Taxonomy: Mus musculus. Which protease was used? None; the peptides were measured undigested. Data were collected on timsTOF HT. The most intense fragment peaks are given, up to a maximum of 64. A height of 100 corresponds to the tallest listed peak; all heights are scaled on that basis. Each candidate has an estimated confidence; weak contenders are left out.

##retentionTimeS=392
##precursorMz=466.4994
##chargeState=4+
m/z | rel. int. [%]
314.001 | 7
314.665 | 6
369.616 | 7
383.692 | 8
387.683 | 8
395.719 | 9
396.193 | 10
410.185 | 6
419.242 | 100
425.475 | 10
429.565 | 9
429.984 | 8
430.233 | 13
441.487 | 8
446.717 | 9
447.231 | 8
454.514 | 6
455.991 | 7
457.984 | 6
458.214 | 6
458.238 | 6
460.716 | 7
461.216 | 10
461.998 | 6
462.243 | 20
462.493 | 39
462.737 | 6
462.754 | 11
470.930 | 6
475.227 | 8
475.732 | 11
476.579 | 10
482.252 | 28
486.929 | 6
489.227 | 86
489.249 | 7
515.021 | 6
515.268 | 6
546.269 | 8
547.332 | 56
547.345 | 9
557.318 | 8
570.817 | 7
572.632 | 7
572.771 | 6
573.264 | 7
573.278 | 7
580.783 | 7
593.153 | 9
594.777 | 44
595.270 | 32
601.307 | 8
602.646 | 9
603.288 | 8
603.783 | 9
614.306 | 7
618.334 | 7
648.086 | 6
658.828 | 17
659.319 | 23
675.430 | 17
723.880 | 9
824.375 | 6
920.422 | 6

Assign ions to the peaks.
419.242: y3 +PRF
547.332: y4 +K
675.430: y5 +K
618.334: y10(2+)
314.665: b5(2+)
396.193: b6(2+) +Y
920.422: b7 +E
460.716: b7(2+)
489.227: b8(2+) +G
594.777: b10(2+) +PN
658.828: b11(2+) +K
482.252: b12(3+) +K
387.683: b6-17(2+)
461.998: parent-18(4+)
462.243: parent-17(4+)
462.493: parent-17(4+) 13C

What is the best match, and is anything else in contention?
RGREEYEGPNKKPRF (0.99)

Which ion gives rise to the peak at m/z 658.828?
mz=658.828; ion=b11(2+); description=the first 11 residues (RGREEYEGPNK), charge 2+

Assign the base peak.
What appears at m/z 419.242 is y3, namely the last 3 residues (PRF), charge 1+.